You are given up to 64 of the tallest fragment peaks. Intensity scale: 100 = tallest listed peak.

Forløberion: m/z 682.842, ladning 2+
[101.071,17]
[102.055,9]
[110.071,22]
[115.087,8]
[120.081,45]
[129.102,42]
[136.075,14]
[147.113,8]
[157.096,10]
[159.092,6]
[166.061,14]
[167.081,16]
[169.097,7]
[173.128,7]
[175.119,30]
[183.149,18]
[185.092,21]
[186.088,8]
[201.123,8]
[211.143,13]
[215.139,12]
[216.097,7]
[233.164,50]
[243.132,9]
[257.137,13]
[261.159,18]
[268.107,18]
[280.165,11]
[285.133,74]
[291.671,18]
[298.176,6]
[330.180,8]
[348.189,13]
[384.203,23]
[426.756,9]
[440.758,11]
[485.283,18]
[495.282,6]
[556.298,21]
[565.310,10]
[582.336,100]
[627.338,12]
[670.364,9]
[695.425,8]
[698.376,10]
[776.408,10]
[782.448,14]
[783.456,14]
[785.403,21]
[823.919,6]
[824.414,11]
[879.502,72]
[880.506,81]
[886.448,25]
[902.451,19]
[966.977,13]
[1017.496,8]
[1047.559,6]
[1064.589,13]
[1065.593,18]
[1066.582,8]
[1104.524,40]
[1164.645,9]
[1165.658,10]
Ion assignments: 175.119 -> y(1) +R; 556.298 -> y(4) +PHF; 627.338 -> y(5) +A; 698.376 -> y(6) +A; 785.403 -> y(7) +S; 886.448 -> y(8) +T; 1017.496 -> y(9) +M; 1104.524 -> y(10) +S; 261.159 -> b(2) +FI; 348.189 -> b(3) +S; 384.203 -> y(7)-H2O(2+); 330.180 -> b(3)-H2O; 233.164 -> a(2); 110.071 -> immonium H; 120.081 -> immonium F
Ranking:
1) FISMTSAAPHFR	almost certain
Chemical formula: C62H93N17O16S
Theoretical neutral mass: 1363.6707 Da
Bonds covered: 8 of 11
Protein's organism: Homo sapiens
Stretches of unproven order: F1-I2, P9-F11

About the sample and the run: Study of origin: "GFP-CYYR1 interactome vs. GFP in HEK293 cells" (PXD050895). Source species: Homo sapiens. Conditions of this sample: strain: HEK293; material: cell lysate; extract: GFP-Trap affinity pull-down. For digestion, trypsin was used. Instrument: Q Exactive HF-X, HCD.